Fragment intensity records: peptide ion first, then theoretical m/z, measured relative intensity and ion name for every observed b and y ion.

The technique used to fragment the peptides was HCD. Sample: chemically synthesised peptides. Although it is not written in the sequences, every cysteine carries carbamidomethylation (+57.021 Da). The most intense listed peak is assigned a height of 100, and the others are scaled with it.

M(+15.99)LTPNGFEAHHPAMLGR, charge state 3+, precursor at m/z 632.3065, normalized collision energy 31
175.12 [4] (y1)
232.14 [3] (y2)
261.13 [55] (b2)
322.68 [4] (y6++)
345.22 [3] (y3)
362.17 [19] (b3)
391.21 [6] (y7++)
459.74 [2] (y8++)
476.26 [3] (y4)
495.26 [2] (y9++)
547.30 [3] (y5)
559.78 [4] (y10++)
633.31 [5] (y11++)
644.35 [65] (y6)
661.82 [16] (y12++)
710.33 [4] (b13++)
718.85 [15] (y13++)
767.37 [100] (y14++)
781.41 [24] (y7)
817.90 [31] (y15++)
874.44 [3] (y16++)
918.47 [12] (y8)
989.51 [9] (y9)
1118.55 [5] (y10)
1322.64 [2] (y12)
1436.69 [2] (y13)

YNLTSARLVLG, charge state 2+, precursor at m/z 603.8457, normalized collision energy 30
189.12 [26] (y2)
278.11 [100] (b2)
391.20 [14] (b3)
403.71 [6] (b7++)
460.25 [9] (b8++)
492.25 [4] (b4)
509.79 [4] (b9++)
628.41 [12] (y6)
715.45 [49] (y7)
806.42 [5] (b7)
816.49 [76] (y8)
919.50 [12] (b8)
929.58 [53] (y9)
1018.57 [27] (b9)
1043.62 [11] (y10)

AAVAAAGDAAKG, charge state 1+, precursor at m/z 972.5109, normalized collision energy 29
143.08 [4] (b2)
204.13 [21] (y2)
242.15 [30] (b3)
275.17 [10] (y3)
313.19 [53] (b4)
346.21 [41] (y4)
384.22 [80] (b5)
455.26 [56] (b6)
461.24 [23] (y5)
512.28 [16] (b7)
518.26 [70] (y6)
589.29 [59] (y7)
627.31 [90] (b8)
660.33 [46] (y8)
698.35 [100] (b9)
731.37 [39] (y9)
769.38 [49] (b10)
830.44 [15] (y10)
897.48 [12] (b11)
901.47 [3] (y11)

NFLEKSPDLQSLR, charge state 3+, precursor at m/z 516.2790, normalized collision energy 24
175.12 [2] (y1)
262.12 [18] (b2)
288.20 [2] (y2)
308.69 [3] (y5++)
375.20 [8] (b3)
375.24 [14] (y3)
414.73 [5] (y7++)
503.29 [14] (y4)
522.30 [16] (y9++)
586.82 [30] (y10++)
616.38 [7] (y5)
643.36 [100] (y11++)
716.89 [7] (y12++)
719.37 [2] (b6)
731.40 [2] (y6)
828.46 [14] (y7)
915.49 [11] (y8)
931.45 [3] (b8)
1043.58 [2] (y9)

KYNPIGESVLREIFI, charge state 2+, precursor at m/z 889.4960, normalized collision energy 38
132.10 [5] (y1)
279.17 [19] (y2)
292.17 [20] (b2)
406.21 [45] (b3)
503.26 [4] (b4)
616.35 [4] (b5)
673.37 [2] (b6)
677.40 [14] (y5)
693.87 [6] (b12++)
790.48 [17] (y6)
802.41 [2] (b7)
889.55 [14] (y7)
976.58 [44] (y8)
988.51 [2] (b9)
1105.63 [14] (y9)
1162.65 [100] (y10)
1275.73 [23] (y11)
1372.78 [74] (y12)
1486.83 [11] (y13)